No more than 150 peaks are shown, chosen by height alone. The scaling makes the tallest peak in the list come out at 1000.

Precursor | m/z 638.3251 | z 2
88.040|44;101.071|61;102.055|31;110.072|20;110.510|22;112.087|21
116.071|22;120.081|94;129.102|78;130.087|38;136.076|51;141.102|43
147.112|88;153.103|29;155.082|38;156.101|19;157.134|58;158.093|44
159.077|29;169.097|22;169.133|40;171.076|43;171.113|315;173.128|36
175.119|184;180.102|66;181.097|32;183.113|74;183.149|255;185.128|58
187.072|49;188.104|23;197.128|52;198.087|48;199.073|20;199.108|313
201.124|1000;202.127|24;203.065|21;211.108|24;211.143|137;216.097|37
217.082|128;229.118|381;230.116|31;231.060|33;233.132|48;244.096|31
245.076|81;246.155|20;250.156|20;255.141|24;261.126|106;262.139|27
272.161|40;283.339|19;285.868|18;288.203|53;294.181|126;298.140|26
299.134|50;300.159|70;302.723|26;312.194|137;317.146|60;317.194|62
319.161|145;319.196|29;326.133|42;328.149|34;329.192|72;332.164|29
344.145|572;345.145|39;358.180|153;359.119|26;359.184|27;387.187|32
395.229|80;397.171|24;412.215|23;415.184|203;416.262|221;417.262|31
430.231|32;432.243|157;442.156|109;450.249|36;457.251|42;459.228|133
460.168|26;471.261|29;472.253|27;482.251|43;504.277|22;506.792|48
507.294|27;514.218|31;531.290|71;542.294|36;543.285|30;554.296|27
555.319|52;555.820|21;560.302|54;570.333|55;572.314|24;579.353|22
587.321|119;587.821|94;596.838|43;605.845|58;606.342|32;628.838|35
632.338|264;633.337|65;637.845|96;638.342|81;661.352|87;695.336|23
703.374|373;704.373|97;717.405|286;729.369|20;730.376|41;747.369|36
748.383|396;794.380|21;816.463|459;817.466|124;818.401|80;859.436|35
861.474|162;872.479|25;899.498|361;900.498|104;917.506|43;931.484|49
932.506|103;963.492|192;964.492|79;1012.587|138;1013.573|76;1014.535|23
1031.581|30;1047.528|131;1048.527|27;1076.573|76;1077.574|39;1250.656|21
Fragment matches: 201.124 a2 | 344.145 b3 | 748.383 y7 | 229.118 b2 | 415.184 b4 | 861.474 y8 | 432.243 y4 | 319.161 y3 | 1047.528 y10 | 932.506 y9 | 147.112 y1 | 661.352 y6 | 129.102 y1-H2O | 101.071 immonium Q | 317.146 internal STQ | 560.302 y5 | 299.134 internal STQ-H2O | 88.040 a1 | 326.133 b3-H2O | 730.376 y7-H2O | 272.161 internal AIS | 130.087 y1-NH3 | 542.294 y5-H2O | 387.187 a4 | 430.231 internal ISTQ | 1048.527 y10+i | 262.139 y2 | 397.171 b4-H2O | 202.127 a2+i | 211.108 b2-H2O
Candidate sequences:
1. DLDAISTQLGDK 99%
Mods: none
Formula: C53H90N14O22
Calculated monoisotopic mass: 1274.6354 Da
Intensity explained: 32%
Cleavages seen: 10 of 11
Species: Caenorhabditis elegans

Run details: The study's record names Caenorhabditis elegans and Homo sapiens. enzyme=trypsin. The mass spectrometer used was Q Exactive HF, with HCD as the fragmentation method.